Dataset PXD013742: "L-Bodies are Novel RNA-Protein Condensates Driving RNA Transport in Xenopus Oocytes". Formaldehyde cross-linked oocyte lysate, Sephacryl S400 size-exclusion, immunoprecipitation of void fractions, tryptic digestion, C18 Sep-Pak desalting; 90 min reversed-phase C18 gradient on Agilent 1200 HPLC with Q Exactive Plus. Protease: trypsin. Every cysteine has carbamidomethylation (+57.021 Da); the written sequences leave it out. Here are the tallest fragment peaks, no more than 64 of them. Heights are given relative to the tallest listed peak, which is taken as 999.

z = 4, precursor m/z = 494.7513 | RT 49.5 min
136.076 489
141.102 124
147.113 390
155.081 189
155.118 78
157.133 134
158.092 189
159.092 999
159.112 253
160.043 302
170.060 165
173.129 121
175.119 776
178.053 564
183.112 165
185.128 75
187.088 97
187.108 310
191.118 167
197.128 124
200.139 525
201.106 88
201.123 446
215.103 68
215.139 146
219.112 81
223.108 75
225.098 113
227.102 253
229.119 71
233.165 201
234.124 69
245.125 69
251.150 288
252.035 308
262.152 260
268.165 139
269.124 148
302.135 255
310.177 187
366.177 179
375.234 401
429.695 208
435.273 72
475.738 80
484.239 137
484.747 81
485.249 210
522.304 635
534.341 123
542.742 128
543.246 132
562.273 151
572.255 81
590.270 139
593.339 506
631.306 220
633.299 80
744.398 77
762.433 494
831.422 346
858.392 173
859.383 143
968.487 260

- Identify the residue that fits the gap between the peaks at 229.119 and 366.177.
  Gap 137.058: histidine (H), residue mass 137.059.

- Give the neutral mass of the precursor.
  1974.976 Da, found by subtracting 1.00728 from the m/z and multiplying the difference by 4.

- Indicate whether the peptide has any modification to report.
  No.

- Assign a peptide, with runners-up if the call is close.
  DIHSHPGNPELWAFLSR (high)

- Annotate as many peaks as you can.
  158.092 (y1-NH3); 159.092 (imm W); 175.119 (y1); 201.123 (a2); 229.119 (b2); 245.125 (y2-NH3); 262.152 (y2); 269.124 (int(PGN)); 366.177 (b3); 375.234 (y3); 429.695 (b8++); 522.304 (y4); 542.742 (b10++); 543.246 (b10++ M+1); 562.273 (a5); 572.255 (b5-H2O); 590.270 (b5); 593.339 (y5); 858.392 (b8)

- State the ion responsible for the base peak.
  The peak at m/z 159.092 belongs to imm W, i.e. the immonium ion of tryptophan.

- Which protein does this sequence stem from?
  Tetratricopeptide repeat protein 37 (ttc37, Q6DFB8), residues 1185 to 1201 (shared; other genes: 2).

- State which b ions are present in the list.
  b2, b3, b5, b8 and b10.

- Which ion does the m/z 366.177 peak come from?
  Peak at m/z 366.177, assigned b3: the first 3 residues (DIH), charge 1+.